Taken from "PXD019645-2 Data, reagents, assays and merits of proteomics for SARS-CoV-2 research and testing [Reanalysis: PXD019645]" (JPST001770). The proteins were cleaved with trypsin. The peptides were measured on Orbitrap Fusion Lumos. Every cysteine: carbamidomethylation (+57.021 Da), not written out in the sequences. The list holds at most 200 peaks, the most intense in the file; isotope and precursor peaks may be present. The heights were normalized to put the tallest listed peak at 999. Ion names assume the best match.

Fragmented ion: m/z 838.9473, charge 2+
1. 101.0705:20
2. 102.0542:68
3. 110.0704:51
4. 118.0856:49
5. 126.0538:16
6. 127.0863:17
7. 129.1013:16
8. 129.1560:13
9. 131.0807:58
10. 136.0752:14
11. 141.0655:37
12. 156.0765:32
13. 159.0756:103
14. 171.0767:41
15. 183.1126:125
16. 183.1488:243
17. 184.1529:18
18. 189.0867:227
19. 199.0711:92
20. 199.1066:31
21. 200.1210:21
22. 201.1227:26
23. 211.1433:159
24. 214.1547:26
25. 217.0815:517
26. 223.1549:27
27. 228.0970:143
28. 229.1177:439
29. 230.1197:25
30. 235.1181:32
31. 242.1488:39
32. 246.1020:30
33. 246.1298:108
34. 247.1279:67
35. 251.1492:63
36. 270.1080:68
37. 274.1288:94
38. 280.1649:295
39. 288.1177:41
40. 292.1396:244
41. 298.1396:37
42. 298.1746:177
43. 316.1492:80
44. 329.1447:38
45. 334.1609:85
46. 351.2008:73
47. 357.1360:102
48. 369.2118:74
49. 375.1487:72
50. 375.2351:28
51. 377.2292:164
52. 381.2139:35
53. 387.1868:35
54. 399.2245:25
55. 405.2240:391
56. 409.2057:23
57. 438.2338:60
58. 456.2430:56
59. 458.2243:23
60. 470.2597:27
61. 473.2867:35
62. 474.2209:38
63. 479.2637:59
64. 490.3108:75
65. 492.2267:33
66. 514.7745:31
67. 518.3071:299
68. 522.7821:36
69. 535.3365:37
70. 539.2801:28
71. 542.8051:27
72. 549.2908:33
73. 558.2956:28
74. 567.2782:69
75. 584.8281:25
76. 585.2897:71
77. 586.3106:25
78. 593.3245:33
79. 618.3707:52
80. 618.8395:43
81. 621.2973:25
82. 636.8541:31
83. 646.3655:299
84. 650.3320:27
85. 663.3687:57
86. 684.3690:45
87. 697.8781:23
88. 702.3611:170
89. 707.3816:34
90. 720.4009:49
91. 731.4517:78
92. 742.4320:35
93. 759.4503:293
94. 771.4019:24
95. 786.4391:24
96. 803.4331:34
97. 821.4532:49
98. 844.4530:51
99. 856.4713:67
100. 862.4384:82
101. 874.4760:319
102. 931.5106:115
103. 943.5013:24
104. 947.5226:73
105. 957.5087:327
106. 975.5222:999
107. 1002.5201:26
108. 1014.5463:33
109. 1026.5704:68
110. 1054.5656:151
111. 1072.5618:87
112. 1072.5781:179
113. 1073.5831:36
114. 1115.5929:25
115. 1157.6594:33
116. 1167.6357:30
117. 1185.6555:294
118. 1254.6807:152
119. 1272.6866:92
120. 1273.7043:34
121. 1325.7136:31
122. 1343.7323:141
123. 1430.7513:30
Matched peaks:
mz,ion
975.5222,b9
217.0815,internal-DT
229.1177,y2-H2O
405.2240,b4
957.5087,b9-H2O
874.4760,b8
646.3655,b6
518.3071,b5
280.1649,internal-PLS-H2O
1185.6555,b11
759.4503,b7
292.1396,b3
183.1488,internal-PL-CO
189.0867,internal-DT-CO
1072.5781,b10
298.1746,internal-PLS
702.3611,y7
377.2292,a4
211.1433,internal-PL
1254.6807,b12-H2O
1054.5656,b10-H2O
1343.7323,b13
183.1126,internal-LS-H2O
159.0756,internal-SA
274.1288,b3-H2O
199.0711,internal-DT-H2O
1272.6866,b12
334.1609,y3
316.1492,y3-H2O
731.4517,a7
490.3108,a5
369.2118,internal-PLSA
947.5226,a9
375.1487,internal-SASE
585.2897,internal-PLSASE
102.0542,imm. E
270.1080,internal-ASE-H2O
247.1279,y2
856.4713,b8-H2O
251.1492,internal-HI
479.2637,b9-H2O 2+
131.0807,internal-SA-CO
663.3687,b13-H2O 2+
456.2430,internal-PLSAS
618.3707,a6
110.0704,imm. H
118.0856,y1
288.1177,internal-ASE
242.1488,internal-IQ
474.2209,y5-H2O
141.0655,internal-SA-H2O
1073.5831,b10 iso1
387.1868,y4-H2O
742.4320,b7-NH3
707.3816,b14-NH3 2+
593.3245,b11 2+
1157.6594,a11
492.2267,y5
235.1181,internal-PH
636.8541,b12 2+
1325.7136,b13-H2O
199.1066,internal-TP
1430.7513,b14
1167.6357,b11-H2O
223.1549,internal-HI-CO
470.2597,internal-IQLD
214.1547,internal-IQ-CO
201.1227,internal-LS
399.2245,internal-TPLS
230.1197,y2-H2O iso1
584.8281,b11-NH3 2+
771.4019,b15-H2O 2+
458.2243,internal-QLDT
101.0705,imm. Q
184.1529,internal-PL-CO iso1
127.0863,a2
Peptide matches:
1. GPHIIQLDTPLSASEV (0.99)
Modified residues: none | Chemical formula: C74H121N19O25 | Calculated mass: 1675.8781 Da | Share of listed intensity explained: 82% | Backbone bonds with an ion: 13 of 15 | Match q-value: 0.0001 | Neutral mass: 1675.880 Da